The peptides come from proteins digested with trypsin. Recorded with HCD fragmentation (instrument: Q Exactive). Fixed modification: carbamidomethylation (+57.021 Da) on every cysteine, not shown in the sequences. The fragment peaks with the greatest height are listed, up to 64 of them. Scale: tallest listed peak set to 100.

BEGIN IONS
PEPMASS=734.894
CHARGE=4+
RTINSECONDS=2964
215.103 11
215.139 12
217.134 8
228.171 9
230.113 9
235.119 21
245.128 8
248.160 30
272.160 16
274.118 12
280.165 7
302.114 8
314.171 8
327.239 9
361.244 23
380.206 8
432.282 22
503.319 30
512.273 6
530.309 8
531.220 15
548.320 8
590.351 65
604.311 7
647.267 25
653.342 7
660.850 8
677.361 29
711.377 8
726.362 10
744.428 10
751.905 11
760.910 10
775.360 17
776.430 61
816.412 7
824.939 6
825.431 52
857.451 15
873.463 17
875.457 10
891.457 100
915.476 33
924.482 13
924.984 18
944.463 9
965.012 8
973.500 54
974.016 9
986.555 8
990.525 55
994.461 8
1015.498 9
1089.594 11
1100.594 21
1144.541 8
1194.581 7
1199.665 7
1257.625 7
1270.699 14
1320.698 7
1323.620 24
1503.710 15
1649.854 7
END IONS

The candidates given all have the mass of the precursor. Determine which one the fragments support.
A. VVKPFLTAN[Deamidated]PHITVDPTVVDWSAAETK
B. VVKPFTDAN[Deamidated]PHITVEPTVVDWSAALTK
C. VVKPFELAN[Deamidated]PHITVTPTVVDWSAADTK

B
Matches (b and y ions) = 2 for A, 20 for B and 2 for C.

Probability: 0.95
Assigned peaks:
* 248.160 = y2
* 361.244 = y3
* 432.282 = y4
* 503.319 = y5
* 590.351 = y6
* 776.430 = y7
* 891.457 = y8
* 990.525 = y9
* 1089.594 = y10
* 327.239 = b3
* 973.500 = b9
* 604.311 = b11++
* 1320.698 = b12
* 660.850 = b12++
* 711.377 = b13++
* 760.910 = b14++
* 1649.854 = b15
* 825.431 = b15++
* 924.482 = b17++
* 974.016 = b18++
* 380.206 = y7-NH3++
* 751.905 = b14-H2O++
* 915.476 = b17-H2O++
* 965.012 = b18-H2O++
* 215.103 = internal VD
* 215.139 = internal IT
* 217.134 = internal PF-CO
* 228.171 = internal VK
* 230.113 = internal SAA
* 235.119 = internal PH
* 245.128 = internal PF
* 274.118 = internal WS
* 302.114 = internal DW
* 314.171 = internal VVD
* 512.273 = internal PTVVD
* 548.320 = internal PHITV
* 647.267 = internal PFTDAN[Deamidated]
* 677.361 = internal PHITVE
* 924.984 = b17++ isotope